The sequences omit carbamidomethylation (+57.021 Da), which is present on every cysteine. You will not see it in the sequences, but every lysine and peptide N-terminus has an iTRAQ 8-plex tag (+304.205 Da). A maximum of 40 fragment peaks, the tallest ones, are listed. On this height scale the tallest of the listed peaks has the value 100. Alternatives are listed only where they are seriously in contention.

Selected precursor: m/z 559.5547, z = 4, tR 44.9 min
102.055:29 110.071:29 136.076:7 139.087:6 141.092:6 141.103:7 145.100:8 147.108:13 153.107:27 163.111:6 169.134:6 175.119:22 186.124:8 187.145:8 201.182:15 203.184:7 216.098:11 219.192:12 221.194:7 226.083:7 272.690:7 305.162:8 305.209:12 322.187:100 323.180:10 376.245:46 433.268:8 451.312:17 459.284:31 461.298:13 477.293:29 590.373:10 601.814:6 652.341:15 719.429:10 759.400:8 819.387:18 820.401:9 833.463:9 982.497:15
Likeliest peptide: ATLENVTNLRPVGEDFR (prob. 0.99)
Intensity explained: 57%
Bond coverage: 10 of 16
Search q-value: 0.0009
Protein match: CXXC motif containing zinc binding protein (CZIB, A0A8C2NRE8)
Protein positions: 10-26
Species: Capra hircus
Precursor neutral mass: 2234.190 Da
Order not shown by the fragments: N8-R10, P11-D15
Labelled peaks:
mz,ion
102.055,imm E
175.119,y1
216.098,TN internal
305.162,y2-NH3
305.209,whole tag
322.187,y2
376.245,b1
459.284,b2-H2O
477.293,b2
590.373,b3
601.814,y10(2+)
652.341,y11(2+)
719.429,b4
819.387,y7
833.463,b5

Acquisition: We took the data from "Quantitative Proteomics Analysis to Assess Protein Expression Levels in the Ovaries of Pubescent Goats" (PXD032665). The material is from Capra hircus. Enzyme used for proteolysis: trypsin. Instrument = Q Exactive HF.